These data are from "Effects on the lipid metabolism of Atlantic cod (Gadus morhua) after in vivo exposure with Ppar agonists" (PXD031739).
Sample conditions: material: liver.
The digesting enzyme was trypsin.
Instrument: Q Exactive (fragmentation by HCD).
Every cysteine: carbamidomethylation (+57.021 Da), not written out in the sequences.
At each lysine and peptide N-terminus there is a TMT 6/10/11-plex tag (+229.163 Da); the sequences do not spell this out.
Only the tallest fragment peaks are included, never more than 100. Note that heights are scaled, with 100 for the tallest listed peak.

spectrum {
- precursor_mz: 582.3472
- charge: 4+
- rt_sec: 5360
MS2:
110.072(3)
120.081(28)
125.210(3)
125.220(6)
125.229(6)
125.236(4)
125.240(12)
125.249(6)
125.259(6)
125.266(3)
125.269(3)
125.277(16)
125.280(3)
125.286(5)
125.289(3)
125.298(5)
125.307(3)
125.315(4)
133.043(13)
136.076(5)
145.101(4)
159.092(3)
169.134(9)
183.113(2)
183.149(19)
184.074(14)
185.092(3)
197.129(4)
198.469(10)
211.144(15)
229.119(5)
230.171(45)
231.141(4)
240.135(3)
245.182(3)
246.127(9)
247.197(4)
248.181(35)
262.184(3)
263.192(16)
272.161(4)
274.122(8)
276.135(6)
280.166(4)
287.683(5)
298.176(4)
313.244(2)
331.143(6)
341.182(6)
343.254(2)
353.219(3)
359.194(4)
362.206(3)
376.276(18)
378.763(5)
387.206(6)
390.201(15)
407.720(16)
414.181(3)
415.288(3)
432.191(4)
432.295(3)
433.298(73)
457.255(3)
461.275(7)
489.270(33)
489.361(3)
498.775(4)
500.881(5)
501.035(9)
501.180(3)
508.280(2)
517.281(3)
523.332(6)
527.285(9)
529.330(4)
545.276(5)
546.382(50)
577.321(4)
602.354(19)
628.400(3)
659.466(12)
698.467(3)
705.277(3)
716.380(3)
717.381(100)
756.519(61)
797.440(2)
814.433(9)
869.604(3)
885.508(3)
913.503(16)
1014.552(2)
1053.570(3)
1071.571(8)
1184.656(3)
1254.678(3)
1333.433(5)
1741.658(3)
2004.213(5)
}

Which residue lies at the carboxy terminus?
K (lysine).

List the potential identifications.
CVIDPVTGLCLLPLIGK
Certainty: confident, 99%

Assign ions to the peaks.
y1+ 376.276
y2+ 433.298
y3+ 546.382
y4+ 659.466
y5+ 756.519
y5++ 378.763
y6+ 869.604
y9++ 628.400
b1+ 390.201
b2+ 489.270
b3+ 602.354
b4+ 717.381
b5+ 814.433
b6+ 913.503
b7+ 1014.552
b8+ 1071.571
b9+ 1184.656
y2-H2O+ 415.288
b8-H2O+ 1053.570
a1+ 362.206
a2+ 461.275
a6+ 885.508
int(PV-CO) 169.134
int(LP-CO) 183.149
int(PV) 197.129
int(LP) 211.144
int(ID) 229.119
int(LC-CO) 246.127
int(TGL) 272.161
int(LC) 274.122
int(PVT-H2O) 280.166
int(PVT) 298.176
int(GLC) 331.143
int(LCL) 387.206
int(TGLC) 432.191
immonium C(cam) 133.043
cleaved tag 230.171

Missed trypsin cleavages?
Zero missed sites.

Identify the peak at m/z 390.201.
What appears at m/z 390.201 is b1+, namely the first residue (C), charge 1+.